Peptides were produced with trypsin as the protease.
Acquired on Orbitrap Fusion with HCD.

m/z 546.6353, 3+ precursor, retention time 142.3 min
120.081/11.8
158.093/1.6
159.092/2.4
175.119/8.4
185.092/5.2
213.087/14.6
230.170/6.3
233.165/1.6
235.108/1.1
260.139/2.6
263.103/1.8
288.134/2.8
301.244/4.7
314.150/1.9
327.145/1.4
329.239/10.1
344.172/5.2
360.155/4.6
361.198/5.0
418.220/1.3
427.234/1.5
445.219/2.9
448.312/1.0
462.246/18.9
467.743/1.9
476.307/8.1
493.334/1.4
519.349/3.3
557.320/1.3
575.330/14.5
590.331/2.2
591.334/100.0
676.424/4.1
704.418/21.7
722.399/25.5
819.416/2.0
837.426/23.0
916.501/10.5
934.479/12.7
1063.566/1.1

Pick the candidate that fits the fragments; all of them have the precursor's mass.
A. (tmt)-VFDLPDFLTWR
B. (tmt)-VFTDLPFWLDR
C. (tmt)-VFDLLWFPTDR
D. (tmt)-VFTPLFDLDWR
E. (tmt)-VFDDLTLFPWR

Answer: A
b and y ion matches: 14 for A, 3 for B, 7 for C, 4 for D and 5 for E.

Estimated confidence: 99%
Peaks accounted for: 591.334 b3, 722.399 y5, 837.426 y6, 704.418 b4, 462.246 y3, 213.087 PD internal, 575.330 y4, 934.479 y7, 120.081 Imm-F, 916.501 b6, 329.239 b1, 175.119 y1, 476.307 b2, 230.170 tag ion, 344.172 y2-NH3, 185.092 PD-CO internal, 361.198 y2, 301.244 a1, 360.155 PDF internal, 676.424 a4, 445.219 y3-NH3, 288.134 TW internal, 260.139 TW-CO internal, 159.092 Imm-W, 819.416 y6-H2O, 467.743 y7^2+, 263.103 FD internal, 158.093 y1-NH3, 557.320 y4-H2O, 235.108 FD-CO internal, 1063.566 b7, 448.312 a2